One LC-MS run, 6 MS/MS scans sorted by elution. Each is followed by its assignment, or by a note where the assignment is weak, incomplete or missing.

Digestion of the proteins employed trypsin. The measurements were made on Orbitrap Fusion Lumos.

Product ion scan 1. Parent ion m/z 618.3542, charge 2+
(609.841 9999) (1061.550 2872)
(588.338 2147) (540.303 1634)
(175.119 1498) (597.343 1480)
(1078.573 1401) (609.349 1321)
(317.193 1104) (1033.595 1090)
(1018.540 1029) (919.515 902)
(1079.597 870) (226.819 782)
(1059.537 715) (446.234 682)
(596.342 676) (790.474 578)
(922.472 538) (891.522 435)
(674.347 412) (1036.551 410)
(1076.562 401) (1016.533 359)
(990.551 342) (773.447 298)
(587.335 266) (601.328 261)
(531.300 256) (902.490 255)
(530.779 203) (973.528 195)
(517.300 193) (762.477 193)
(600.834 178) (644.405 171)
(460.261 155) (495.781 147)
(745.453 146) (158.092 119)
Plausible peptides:
1. [TMTpro]-TRVEQ[Deamidated]AAR	near certain
Ions assigned:
609.841 → precursor-NH3++
175.119 → y1+
609.349 → precursor-H2O++
317.193 → y3+
919.515 → b5+
446.234 → y4+
790.474 → b4+
891.522 → a5+
674.347 → y6+
990.551 → b6+
773.447 → b4-NH3+
531.300 → b7++
902.490 → b5-NH3+
973.528 → b6-NH3+
762.477 → a4+
644.405 → b3-NH3+
460.261 → b5++
495.781 → b6++
158.092 → y1-NH3+

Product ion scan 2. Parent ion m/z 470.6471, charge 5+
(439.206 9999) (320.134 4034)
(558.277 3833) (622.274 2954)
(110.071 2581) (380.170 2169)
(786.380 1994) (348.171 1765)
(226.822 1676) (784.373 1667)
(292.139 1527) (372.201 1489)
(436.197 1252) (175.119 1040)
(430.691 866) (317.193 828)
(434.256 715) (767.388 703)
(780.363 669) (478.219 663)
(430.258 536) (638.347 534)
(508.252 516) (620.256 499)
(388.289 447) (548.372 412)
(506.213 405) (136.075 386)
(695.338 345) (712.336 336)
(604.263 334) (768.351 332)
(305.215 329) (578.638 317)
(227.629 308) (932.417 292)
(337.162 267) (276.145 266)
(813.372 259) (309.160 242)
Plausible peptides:
1. [TMTpro]-EHGDLK[TMTpro]EN[Deamidated]AEYHAAR	likely
Ions assigned:
110.071 → imm. H
175.119 → y1+
317.193 → y3+
434.256 → b1+
430.258 → b6+++
136.075 → imm. Y
305.215 → whole tag
227.629 → y4++
932.417 → y8+
309.160 → y5++

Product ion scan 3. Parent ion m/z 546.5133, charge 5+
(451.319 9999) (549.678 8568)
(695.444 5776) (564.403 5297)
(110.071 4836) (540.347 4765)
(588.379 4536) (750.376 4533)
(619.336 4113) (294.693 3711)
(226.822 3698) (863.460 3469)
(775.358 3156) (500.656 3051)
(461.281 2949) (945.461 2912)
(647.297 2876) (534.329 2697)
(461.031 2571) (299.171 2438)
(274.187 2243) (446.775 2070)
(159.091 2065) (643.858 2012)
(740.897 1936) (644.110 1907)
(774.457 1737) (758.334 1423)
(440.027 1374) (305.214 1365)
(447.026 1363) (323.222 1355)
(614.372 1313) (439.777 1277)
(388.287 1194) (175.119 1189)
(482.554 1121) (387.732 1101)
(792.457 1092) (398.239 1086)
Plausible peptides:
1. [TMTpro]-ALRPLPDK[TMTpro]FHGLQDQ[Deamidated]EVR	very likely
Ions assigned:
549.678 → b9+++
110.071 → imm. H
775.358 → y6+
500.656 → b8+++
945.461 → y8+
647.297 → y5+
534.329 → b7++
299.171 → int GLQ
274.187 → y2+
774.457 → int K[TMTpro]FHG
758.334 → y6-NH3+
305.214 → whole tag
323.222 → b3++
614.372 → b11+++
175.119 → y1+
792.457 → int PDK[TMTpro]F

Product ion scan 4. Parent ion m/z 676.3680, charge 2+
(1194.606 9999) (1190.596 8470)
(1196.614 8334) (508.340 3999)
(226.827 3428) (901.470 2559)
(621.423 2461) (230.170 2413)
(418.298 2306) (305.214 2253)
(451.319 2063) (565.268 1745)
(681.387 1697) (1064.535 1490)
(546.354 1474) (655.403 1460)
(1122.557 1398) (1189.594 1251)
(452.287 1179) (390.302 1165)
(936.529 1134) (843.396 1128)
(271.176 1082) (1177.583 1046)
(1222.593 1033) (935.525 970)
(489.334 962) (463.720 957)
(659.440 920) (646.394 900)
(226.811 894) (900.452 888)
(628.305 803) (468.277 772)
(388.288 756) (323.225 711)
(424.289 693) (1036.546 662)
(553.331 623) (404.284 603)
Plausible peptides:
1. [TMTpro]-FTQYGYLR	likely
Ions assigned:
901.470 → b5+
305.214 → whole tag
681.387 → b3+
1064.535 → b6+
452.287 → b1+
271.176 → y2-NH3+
900.452 → y7+
424.289 → a1+
1036.546 → a6+
553.331 → b2+

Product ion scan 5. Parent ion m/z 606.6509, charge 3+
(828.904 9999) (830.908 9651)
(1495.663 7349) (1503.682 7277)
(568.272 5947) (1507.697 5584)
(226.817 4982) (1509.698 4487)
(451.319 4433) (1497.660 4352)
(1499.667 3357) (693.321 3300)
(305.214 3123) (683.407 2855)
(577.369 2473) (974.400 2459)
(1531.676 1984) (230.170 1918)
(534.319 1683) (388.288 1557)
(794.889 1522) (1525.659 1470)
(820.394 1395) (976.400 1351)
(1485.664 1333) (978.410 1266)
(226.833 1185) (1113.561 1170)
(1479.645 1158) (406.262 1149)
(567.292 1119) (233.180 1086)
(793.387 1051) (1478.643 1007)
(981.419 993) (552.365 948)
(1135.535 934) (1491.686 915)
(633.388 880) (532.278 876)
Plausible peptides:
1. [TMTpro]-TQVSMFDMTK[TMTpro] and a sodium ion in place of a proton (+21.982 Da), position not fixed by the fragments	toss-up
Ions assigned:
451.319 → y1+
305.214 → whole tag
683.407 → y3+
534.319 → b2+
406.262 → b1+
552.365 → y2+
1135.535 → b7+
633.388 → b3+

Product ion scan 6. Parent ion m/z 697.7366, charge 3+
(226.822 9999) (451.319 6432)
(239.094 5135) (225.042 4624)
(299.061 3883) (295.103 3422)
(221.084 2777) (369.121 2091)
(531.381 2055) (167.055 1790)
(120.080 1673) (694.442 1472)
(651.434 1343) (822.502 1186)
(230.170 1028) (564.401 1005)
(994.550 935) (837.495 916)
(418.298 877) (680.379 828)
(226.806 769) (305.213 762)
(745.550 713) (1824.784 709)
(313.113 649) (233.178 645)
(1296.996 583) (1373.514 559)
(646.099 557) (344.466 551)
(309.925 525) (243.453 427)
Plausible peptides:
1. [TMTpro]-LLYQN[Deamidated]GFLDASLK[TMTpro]	very likely
Ions assigned:
451.319 → y1+
531.381 → b2+
120.080 → imm. F
694.442 → b3+
651.434 → y3+
822.502 → b4+
564.401 → y2+
994.550 → b6+
837.495 → y5+
418.298 → b1+
305.213 → whole tag